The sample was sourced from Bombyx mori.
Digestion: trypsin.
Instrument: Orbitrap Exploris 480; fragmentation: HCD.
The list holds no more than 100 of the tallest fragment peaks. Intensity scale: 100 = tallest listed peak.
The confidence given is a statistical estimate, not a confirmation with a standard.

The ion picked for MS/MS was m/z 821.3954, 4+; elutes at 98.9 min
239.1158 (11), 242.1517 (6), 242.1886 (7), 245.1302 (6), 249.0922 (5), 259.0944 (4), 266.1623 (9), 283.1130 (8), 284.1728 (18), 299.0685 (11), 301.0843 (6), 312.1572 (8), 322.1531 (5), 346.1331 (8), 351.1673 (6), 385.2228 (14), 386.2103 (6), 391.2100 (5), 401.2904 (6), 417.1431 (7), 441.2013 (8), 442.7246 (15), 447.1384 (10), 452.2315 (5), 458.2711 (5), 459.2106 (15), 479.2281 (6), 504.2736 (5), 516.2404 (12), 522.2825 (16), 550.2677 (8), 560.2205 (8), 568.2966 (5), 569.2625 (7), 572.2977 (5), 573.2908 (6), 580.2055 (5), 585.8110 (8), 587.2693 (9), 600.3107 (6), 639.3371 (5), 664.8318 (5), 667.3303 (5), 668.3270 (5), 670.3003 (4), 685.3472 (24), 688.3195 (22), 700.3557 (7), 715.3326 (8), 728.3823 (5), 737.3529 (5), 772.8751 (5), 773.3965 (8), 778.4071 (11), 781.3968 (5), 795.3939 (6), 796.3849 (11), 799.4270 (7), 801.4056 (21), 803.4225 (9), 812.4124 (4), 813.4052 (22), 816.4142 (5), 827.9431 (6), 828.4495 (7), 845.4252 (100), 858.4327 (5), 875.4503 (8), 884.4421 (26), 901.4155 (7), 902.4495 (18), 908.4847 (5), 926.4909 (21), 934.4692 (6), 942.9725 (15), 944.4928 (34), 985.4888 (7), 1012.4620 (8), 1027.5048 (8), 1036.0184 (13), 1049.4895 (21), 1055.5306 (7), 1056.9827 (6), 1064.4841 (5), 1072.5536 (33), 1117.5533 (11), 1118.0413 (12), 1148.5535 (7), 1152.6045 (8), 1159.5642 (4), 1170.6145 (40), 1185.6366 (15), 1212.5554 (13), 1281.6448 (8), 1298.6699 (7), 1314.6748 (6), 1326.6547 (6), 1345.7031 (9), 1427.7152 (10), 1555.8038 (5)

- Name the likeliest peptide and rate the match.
  KITDDDLTM(ox)YWDDVKEQPFLQYHTHK, 0.99

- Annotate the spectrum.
  284.17 is y2, 385.22 is y3, 522.28 is y4, 685.35 is y5, 813.41 is y6, 926.49 is y7, 1170.61 is y9, 585.81 is y9²⁺, 1298.67 is y10, 1427.72 is y11, 1555.80 is y12, 778.41 is y12²⁺, 827.94 is y13²⁺, 942.97 is y15²⁺, 1036.02 is y16²⁺, 1117.55 is y17²⁺, 242.19 is b2, 573.29 is b5, 688.32 is b6, 801.41 is b7, 902.45 is b8, 1049.49 is b9, 1212.56 is b10, 1056.98 is b17²⁺, 266.16 is y2-H2O, 504.27 is y4-H2O, 667.33 is y5-H2O, 795.39 is y6-H2O, 796.38 is y6-NH3, 908.48 is y7-H2O, 1152.60 is y9-H2O, 1281.64 is y10-NH3, 1027.50 is y16-NH3²⁺, 884.44 is b8-H2O, 442.72 is b8-H2O²⁺, 985.49 is b9-CH4SO, 516.24 is b9-H2O²⁺, 1148.55 is b10-CH4SO, 239.12 is int HT, 242.15 is int LQ, 245.13 is int PF, 249.09 is int TM(ox), 417.14 is int WDD, 447.14 is int TDDD, 580.21 is int YWDD, 828.45 is y13²⁺ 13C

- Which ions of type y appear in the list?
  y2, y3, y4, y5, y6, y7, y9, y10, y11, y12, y13, y15, y16 and y17.

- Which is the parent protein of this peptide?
  Vitellogenin (VG, Q27309), residues 1540 to 1565 (not unique: other genes encoding it, 1).

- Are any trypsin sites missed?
  The count is 2, after K1 and K15.

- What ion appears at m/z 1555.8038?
  Peak m/z 1555.8038 -> y12: the last 12 residues (KEQPFLQYHTHK), charge 1+.